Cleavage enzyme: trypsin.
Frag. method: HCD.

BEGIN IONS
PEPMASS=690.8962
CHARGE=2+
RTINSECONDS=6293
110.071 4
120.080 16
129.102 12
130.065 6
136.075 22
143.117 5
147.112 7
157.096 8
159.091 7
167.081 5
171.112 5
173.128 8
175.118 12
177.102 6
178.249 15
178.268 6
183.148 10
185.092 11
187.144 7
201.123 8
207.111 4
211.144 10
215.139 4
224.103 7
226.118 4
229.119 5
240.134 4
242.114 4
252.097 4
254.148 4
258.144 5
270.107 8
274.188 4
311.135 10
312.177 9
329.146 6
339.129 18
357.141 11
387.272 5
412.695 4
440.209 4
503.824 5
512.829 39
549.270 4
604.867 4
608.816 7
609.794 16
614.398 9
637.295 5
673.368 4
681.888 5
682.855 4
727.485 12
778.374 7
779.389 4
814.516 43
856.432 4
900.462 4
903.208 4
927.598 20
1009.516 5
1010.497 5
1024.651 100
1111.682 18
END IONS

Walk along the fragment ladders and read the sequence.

Since the precursor at m/z 690.8962 has charge 2+, its neutral mass is 1379.778 Da.

The y-ion series, read from the C-terminus, with a start of 19.018 (water plus a proton):
y1 175.118: +156.100 = R
y2 274.188: +99.070 = V
y3 387.272: +113.084 = L/I
y5 614.398: +227.126 = a gap (could be A + R, or L/I + N, or Q + V, in either order)
y6 727.485: +113.087 = L/I
y7 814.516: +87.031 = S
y8 927.598: +113.082 = L/I
y9 1024.651: +97.053 = P
y10 1111.682: +87.031 = S
What is left from the last y ion to MH+: 269.10 = a stretch of undetermined residues

b series (read from the N-terminus; start 1.007, a proton):
b 270.107: +269.100 = a stretch of undetermined residues
b 357.141: +87.034 = S

So far the sequence reads <gap 269.100>SPLSL<gap 227.126>LVR, with masses in place of the unread parts. Read L as L or I.

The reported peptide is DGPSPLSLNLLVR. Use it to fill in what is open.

Gap 269.100 -> DGP (269.101)
Gap 227.126 -> NL (227.127)
Its calculated mass is 1379.777 Da, and the precursor gives 1379.778.

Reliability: 99%
Annotation:
y1 175.118
y2 274.188
y3 387.272
y5 614.398
y6 727.485
y7 814.516
y8 927.598
y9 1024.651
y9(2+) 512.829
y10 1111.682
y11(2+) 604.867
b3 270.107
b4 357.141
y9-18(2+) 503.824
b3-18 252.097
b4-18 339.129
b6-18 549.270
a3 242.114
a4 329.146
prec-18(2+) 681.888
int(PS-28) 157.096
int(PS-18) 167.081
int(LS-28) 173.128
int(PL-28) 183.148
int(PS) 185.092
int(LS) 201.123
int(PL) 211.144